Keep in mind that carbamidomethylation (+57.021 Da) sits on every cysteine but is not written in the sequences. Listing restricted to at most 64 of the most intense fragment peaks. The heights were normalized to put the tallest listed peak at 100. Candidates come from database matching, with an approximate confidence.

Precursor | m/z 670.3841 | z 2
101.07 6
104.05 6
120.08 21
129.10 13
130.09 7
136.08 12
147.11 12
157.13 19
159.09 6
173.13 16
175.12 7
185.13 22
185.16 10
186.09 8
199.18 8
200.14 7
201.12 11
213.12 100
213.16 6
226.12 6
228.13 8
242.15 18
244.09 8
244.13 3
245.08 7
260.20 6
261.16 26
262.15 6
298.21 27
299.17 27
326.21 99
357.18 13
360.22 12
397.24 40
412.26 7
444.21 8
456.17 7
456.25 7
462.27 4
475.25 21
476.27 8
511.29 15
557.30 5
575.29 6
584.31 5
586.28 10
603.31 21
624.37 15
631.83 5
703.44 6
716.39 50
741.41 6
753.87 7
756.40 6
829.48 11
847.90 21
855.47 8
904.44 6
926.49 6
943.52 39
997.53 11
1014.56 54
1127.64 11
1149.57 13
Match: (+42.01)-AVIANIIQDVNK
Estimated probability: 99%
Could also be: none
PTMs: acetylation on the N-terminus | Chemical formula: C59H102N16O19 | Precursor error: +2.2 ppm | Intensity explained: 75% | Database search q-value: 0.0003 | Species: Psylliodes chrysocephalus | Measured neutral mass: 1338.754 Da
Annotated peaks: 147.11 y1; 261.16 y2; 360.22 y3; 475.25 y4; 603.31 y5; 716.39 y6; 829.48 y7; 943.52 y8; 1014.56 y9; 1127.64 y10; 213.12 b2; 326.21 b3; 397.24 b4; 511.29 b5; 624.37 b6; 129.10 y1-H2O; 130.09 y1-NH3; 244.13 y2-NH3; 586.28 y5-NH3; 926.49 y8-NH3; 997.53 y9-NH3; 185.13 a2; 298.21 a3; 185.16 internal VI-CO; 186.09 internal AN; 200.14 internal NI-CO; 213.16 internal VI; 228.13 internal NI; 242.15 internal IQ; 244.09 internal QD; 299.17 internal IAN; 357.18 internal IQD; 412.26 internal IANI; 456.25 internal IQDV; 101.07 imm Q

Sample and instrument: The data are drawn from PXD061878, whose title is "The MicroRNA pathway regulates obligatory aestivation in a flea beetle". The sample comes from Psylliodes chrysocephalus. Digestion of the proteins employed trypsin. Tandem mass spectra were obtained on Q Exactive by means of HCD fragmentation.